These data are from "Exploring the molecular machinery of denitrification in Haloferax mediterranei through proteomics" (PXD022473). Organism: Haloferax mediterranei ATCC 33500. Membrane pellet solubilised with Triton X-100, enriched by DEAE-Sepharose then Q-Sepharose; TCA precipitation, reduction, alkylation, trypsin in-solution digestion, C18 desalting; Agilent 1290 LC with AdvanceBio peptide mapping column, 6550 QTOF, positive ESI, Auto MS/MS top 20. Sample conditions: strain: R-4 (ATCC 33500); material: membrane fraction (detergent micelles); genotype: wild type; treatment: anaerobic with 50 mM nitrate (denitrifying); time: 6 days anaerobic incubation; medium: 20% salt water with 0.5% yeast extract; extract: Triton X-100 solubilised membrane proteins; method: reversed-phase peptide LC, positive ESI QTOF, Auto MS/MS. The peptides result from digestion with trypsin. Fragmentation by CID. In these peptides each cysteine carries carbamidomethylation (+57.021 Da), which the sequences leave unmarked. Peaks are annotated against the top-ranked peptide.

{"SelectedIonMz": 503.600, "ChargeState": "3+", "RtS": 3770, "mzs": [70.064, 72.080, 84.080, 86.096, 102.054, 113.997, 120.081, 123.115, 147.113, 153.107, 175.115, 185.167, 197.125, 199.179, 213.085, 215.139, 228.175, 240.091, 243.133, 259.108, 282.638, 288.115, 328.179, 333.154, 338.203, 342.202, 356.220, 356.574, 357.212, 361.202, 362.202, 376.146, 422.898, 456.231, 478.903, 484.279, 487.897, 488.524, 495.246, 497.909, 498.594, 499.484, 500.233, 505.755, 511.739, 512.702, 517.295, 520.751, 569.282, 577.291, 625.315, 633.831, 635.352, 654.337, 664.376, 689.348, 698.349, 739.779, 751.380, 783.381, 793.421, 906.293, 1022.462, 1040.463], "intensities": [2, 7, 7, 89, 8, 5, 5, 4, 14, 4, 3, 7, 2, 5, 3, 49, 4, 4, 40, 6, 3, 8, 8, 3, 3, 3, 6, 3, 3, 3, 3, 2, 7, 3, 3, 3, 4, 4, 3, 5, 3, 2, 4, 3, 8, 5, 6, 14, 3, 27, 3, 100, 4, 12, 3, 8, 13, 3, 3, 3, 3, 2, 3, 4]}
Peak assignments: 361.202 -> y2 +WR, 517.295 -> y4 +GV, 654.337 -> y5 +H, 783.381 -> y6 +E, 456.231 -> y7²⁺ +Q, 520.751 -> y8²⁺ +E, 577.291 -> y9²⁺ +L, 633.831 -> y10²⁺ +I, 698.349 -> y11²⁺ +E, 243.133 -> b2 +LE, 356.220 -> b3 +I, 1022.462 -> y8-H2O, 511.739 -> y8-H2O²⁺, 625.315 -> y10-NH3²⁺, 689.348 -> y11-H2O²⁺, 338.203 -> b3-H2O, 215.139 -> a2, 484.279 -> int(ILEQ), 500.233 -> int(LEQE), 72.080 -> imm(V), 86.096 -> imm(L/I), 102.054 -> imm(E)
Rank 1: LEILEQEHGVWR
Probability correct: 99%
Mods: none
Chemical formula: C68H105N19O20
Calculated monoisotopic mass: 1507.7783 Da
Bond coverage: 9 of 11
Protein match: Succinate dehydrogenase (sdhB, I3R8D6)
Residues: 246-257
Organism: Haloferax mediterranei
Precursor neutral mass: 1507.778 Da